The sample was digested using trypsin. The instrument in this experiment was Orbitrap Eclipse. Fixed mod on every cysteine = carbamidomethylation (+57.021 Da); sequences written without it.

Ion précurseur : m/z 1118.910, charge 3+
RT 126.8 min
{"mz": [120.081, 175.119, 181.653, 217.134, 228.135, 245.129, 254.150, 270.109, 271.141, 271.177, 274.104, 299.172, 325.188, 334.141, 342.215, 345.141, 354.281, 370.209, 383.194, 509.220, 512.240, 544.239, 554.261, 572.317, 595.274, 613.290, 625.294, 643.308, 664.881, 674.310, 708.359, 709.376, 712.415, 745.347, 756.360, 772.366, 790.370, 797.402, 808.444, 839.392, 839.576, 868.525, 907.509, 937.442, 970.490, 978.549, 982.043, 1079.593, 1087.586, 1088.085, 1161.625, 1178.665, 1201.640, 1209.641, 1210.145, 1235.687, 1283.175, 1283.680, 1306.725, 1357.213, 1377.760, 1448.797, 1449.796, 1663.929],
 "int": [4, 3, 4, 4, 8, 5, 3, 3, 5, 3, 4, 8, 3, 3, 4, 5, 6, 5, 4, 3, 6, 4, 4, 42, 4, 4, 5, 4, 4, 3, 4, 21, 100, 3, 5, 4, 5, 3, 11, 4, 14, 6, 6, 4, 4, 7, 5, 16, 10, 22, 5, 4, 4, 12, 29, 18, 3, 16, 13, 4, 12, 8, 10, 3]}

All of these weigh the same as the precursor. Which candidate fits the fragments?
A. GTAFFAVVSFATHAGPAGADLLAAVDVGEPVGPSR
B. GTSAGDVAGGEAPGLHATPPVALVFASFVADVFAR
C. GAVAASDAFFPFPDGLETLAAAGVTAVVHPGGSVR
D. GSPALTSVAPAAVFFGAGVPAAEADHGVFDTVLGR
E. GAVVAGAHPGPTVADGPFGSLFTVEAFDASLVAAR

Candidate C.

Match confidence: confident, 99%
Annotated peaks:
mz,ion
120.08,imm F
175.12,y1
217.13,internal FP-CO
228.14,b3
245.13,internal FP
270.11,internal PDG
271.14,internal AAAG
271.18,a4
274.10,internal ASD
299.17,b4
334.14,internal DAF
342.22,a5
345.14,internal AASD
370.21,b5
383.19,internal PDGL
512.24,internal PDGLE
554.26,b7-H2O
572.32,y6
625.29,b8-H2O
643.31,b8
709.38,y7
772.37,b9-H2O
790.37,b9
808.44,y8
907.51,y9
937.44,b10
978.55,y10
1079.59,y11
1087.59,y23++
1088.09,y23++ isotope
1178.67,y12
1209.64,y25++
1210.15,y25++ isotope
1235.69,y13
1283.18,y26++
1306.73,y14
1377.76,y15
1448.80,y16
1449.80,y16 isotope